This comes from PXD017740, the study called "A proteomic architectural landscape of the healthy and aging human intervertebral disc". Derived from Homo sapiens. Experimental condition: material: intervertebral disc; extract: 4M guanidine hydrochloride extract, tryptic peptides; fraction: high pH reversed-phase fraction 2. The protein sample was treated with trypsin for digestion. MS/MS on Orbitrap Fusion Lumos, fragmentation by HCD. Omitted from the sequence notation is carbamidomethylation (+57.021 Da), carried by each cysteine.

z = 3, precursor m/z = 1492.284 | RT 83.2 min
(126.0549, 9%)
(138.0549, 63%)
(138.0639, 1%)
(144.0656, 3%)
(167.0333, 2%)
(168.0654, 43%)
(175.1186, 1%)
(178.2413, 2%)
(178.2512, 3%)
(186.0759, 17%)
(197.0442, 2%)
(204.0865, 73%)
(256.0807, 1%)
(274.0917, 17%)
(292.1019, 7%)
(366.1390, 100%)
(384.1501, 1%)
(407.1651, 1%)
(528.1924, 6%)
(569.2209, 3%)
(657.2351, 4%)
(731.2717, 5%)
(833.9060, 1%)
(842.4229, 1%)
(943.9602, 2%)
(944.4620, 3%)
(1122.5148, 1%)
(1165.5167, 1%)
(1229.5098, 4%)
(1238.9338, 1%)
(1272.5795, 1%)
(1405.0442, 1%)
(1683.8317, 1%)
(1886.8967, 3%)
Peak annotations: -
Proposed peptide: no peptide assigned